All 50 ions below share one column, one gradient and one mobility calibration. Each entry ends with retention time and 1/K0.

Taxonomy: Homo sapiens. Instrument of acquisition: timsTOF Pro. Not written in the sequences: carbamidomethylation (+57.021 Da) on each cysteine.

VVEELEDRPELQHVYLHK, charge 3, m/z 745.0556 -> 1/K0 0.955, RT 46.4 min
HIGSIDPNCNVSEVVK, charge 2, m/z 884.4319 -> 1/K0 1.111, RT 44.6 min
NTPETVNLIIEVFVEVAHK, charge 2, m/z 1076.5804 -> 1/K0 1.335, RT 108.3 min
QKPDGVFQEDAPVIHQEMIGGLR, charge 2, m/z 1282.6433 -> 1/K0 1.337, RT 62.5 min
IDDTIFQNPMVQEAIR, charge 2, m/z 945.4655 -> 1/K0 1.138, RT 83.2 min
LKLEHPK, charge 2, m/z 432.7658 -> 1/K0 0.816, RT 8.4 min
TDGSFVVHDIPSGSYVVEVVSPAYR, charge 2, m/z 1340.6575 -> 1/K0 1.354, RT 79.6 min
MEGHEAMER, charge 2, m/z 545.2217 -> 1/K0 0.871, RT 10.2 min
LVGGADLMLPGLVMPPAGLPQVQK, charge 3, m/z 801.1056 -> 1/K0 0.947, RT 101.3 min
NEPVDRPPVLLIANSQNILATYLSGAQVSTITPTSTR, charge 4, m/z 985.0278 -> 1/K0 1.099, RT 103.6 min
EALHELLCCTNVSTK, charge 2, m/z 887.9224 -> 1/K0 1.097, RT 49.3 min
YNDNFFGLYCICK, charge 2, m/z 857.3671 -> 1/K0 1.087, RT 78.6 min
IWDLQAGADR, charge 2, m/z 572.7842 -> 1/K0 0.881, RT 48.0 min
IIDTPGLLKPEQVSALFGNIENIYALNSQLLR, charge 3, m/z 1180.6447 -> 1/K0 1.148, RT 109.0 min
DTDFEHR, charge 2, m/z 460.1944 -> 1/K0 0.795, RT 12.1 min
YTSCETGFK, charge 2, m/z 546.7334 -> 1/K0 0.849, RT 23.3 min
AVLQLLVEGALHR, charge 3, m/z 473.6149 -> 1/K0 0.799, RT 75.9 min
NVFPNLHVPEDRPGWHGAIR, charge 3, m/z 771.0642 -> 1/K0 0.985, RT 55.3 min
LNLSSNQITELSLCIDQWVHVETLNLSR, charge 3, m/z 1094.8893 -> 1/K0 1.130, RT 108.0 min
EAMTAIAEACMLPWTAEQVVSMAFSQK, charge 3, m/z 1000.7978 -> 1/K0 1.082, RT 111.5 min
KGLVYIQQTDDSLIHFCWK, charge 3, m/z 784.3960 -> 1/K0 1.037, RT 74.4 min
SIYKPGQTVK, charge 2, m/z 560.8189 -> 1/K0 0.900, RT 20.1 min
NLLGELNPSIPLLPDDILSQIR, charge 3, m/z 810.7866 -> 1/K0 0.962, RT 108.9 min
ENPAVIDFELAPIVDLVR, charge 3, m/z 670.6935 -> 1/K0 0.932, RT 106.9 min
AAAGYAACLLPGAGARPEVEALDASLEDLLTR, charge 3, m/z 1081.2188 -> 1/K0 1.154, RT 103.9 min
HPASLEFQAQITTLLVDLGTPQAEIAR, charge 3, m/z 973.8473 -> 1/K0 1.082, RT 104.1 min
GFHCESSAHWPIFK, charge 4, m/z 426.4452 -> 1/K0 0.781, RT 47.0 min
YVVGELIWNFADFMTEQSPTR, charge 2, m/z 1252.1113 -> 1/K0 1.343, RT 109.7 min
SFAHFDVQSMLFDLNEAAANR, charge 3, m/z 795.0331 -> 1/K0 0.930, RT 94.5 min
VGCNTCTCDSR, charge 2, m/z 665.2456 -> 1/K0 0.928, RT 12.0 min
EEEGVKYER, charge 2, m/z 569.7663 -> 1/K0 0.890, RT 15.3 min
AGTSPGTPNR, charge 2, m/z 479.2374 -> 1/K0 0.795, RT 7.5 min
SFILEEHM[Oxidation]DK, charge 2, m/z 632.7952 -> 1/K0 0.965, RT 33.6 min
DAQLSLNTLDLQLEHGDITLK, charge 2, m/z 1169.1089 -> 1/K0 1.347, RT 85.5 min
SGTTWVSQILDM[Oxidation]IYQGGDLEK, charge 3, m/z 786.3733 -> 1/K0 0.927, RT 106.1 min
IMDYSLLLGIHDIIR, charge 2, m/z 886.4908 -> 1/K0 1.231, RT 93.2 min
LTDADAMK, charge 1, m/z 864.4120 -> 1/K0 1.196, RT 21.2 min
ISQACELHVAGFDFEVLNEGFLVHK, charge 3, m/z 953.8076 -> 1/K0 1.159, RT 90.2 min
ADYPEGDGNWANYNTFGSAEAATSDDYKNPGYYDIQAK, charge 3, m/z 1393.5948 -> 1/K0 1.144, RT 71.5 min
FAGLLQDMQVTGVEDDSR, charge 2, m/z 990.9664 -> 1/K0 1.161, RT 75.9 min
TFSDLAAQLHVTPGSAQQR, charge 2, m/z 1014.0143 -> 1/K0 1.243, RT 60.2 min
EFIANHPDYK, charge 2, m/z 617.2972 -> 1/K0 0.935, RT 29.7 min
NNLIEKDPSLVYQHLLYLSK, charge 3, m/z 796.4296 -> 1/K0 1.061, RT 73.9 min
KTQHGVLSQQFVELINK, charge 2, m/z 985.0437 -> 1/K0 1.194, RT 54.5 min
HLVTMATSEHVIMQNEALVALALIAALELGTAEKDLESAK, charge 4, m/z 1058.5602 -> 1/K0 1.270, RT 112.8 min
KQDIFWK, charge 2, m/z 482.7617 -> 1/K0 0.832, RT 33.6 min
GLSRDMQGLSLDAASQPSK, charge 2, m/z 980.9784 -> 1/K0 1.168, RT 57.9 min
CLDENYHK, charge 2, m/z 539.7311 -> 1/K0 0.866, RT 14.3 min
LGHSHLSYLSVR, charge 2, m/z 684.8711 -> 1/K0 0.988, RT 31.3 min
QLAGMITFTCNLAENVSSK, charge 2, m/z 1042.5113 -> 1/K0 1.230, RT 81.8 min